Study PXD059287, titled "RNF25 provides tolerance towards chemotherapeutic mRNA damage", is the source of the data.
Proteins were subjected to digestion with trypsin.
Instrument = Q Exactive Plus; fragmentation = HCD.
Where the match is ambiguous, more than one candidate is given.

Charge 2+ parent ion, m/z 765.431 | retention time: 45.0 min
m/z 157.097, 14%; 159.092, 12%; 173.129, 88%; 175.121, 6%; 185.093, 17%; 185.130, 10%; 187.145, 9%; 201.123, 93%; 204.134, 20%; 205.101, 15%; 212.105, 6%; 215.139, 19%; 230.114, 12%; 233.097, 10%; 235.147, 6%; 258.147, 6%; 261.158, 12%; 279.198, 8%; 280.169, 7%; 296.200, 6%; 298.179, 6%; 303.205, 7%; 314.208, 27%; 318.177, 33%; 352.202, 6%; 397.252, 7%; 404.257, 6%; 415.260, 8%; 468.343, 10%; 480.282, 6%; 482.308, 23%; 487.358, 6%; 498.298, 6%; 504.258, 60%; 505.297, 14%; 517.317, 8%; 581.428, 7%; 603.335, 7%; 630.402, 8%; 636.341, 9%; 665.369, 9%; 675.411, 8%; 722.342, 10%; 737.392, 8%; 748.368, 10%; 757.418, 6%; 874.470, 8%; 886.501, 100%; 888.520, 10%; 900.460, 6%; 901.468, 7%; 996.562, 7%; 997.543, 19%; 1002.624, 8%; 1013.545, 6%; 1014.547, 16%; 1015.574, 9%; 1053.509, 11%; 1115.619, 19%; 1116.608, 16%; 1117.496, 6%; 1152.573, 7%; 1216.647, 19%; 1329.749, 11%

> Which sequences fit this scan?
TVLTTQPNGLTTVGK - 0.99

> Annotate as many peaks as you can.
  204.134 y2
  303.205 y3
  404.257 y4
  505.297 y5
  675.411 y7
  886.501 y9
  1014.547 y10
  1115.619 y11
  1216.647 y12
  1329.749 y13
  665.369 y13^2
  201.123 b2
  314.208 b3
  415.260 b4
  996.562 y10-H2O
  997.543 y10-NH3
  296.200 b3-H2O
  397.252 b4-H2O
  498.298 b5-H2O
  173.129 a2
  157.097 VG internal
  187.145 LT-CO internal
  212.105 PN internal
  215.139 LT internal
  230.114 TQ internal
  258.147 TVG internal

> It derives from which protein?
Dual specificity tyrosine-phosphorylation-regulated kinase 2 (DYRK2, Q92630), residues 102 to 116.

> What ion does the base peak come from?
m/z 886.501 = y9; the last 9 residues (PNGLTTVGK), charge 1+.